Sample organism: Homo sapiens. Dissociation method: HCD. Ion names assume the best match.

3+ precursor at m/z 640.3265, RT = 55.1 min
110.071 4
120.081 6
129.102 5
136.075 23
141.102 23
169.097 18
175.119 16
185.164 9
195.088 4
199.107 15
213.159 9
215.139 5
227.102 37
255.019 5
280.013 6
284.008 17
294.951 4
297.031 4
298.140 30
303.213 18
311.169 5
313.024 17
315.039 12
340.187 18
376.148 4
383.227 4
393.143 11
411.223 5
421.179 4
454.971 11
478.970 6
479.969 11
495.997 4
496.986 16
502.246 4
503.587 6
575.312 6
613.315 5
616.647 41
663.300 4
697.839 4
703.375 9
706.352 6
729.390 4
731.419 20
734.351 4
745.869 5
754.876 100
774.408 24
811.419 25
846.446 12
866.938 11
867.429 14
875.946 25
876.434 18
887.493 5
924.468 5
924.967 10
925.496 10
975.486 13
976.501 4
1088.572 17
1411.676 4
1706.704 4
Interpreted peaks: 175.119 (y1+ +R) | 303.213 (y2+ +K) | 731.419 (y5+ +WLE) | 846.446 (y6+ +D) | 975.486 (y7+ +E) | 1088.572 (y8+ +L) | 613.315 (y9++ +H) | 706.352 (y11++ +EG) | 754.876 (y12++ +P) | 811.419 (y13++ +L) | 875.946 (y14++ +E) | 924.468 (y15++ +P) | 616.647 (y15+++) | 169.097 (b2+ +AP) | 298.140 (b3+ +E) | 411.223 (b4+ +L) | 697.839 (y11-NH3++) | 745.869 (y12-H2O++) | 866.938 (y14-H2O++) | 867.429 (y14-NH3++) | 141.102 (a2+) | 383.227 (a4+) | 195.088 (GH internal) | 199.107 (PE-CO internal) | 227.102 (PE internal) | 340.187 (PEL internal) | 110.071 (H immonium) | 924.967 (y15++ isotope)
Proposed peptides:
  APELPEGHLEDWLEKR	confident, 99%
Modified residues: none | Elemental formula: C86H131N23O27 | Mass error: -0.4 ppm | Explained intensity: 63% | Bond coverage: 12 of 15 | Neutral mass: 1917.958 Da | Order not shown by the fragments: E6-G7, W12-E14